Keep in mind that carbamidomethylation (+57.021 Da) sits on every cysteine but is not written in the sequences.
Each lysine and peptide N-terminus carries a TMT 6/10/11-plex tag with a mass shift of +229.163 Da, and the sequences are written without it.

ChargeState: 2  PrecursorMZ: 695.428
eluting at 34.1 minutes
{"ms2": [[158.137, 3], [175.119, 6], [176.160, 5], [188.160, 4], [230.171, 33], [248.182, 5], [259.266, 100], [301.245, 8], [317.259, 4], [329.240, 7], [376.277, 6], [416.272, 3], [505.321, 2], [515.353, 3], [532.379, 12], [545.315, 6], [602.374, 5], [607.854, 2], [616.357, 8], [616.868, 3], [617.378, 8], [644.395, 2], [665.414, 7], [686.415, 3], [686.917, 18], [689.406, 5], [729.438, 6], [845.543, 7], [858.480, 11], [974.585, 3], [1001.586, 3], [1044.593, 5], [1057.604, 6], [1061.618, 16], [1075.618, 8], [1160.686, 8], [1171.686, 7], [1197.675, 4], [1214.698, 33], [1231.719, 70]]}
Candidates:
1) VSEALEKR: 99%
Mods: only the fixed ones
Formula: C55[13C]8H110N14[15N]2O18
Calculated monoisotopic mass: 1388.8393 Da
Bond coverage: 7 of 7
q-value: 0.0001
Taxon: Bacillus subtilis
Observed mass: 1388.841 Da
Order not shown by the fragments: none
Annotation: y1 175.12 | y2 532.38 | y5 845.54 | y6 974.59 | y7 1061.62 | b1 329.24 | b2 416.27 | b3 545.32 | b4 616.36 | b5 729.44 | b6 858.48 | y2-NH3 515.35 | y3-NH3 644.40 | y7-NH3 1044.59 | a1 301.25 | precursor-NH3 2+ 686.92 | tag ion 230.17

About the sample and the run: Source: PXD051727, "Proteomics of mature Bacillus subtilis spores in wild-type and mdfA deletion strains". Organism: Bacillus subtilis PY79. Recorded for this sample: strain: PY79; material: mature spores; extract: high pH reversed-phase peptide fraction; fraction: 4. The digesting enzyme was trypsin. Acquisition was done on Orbitrap Fusion.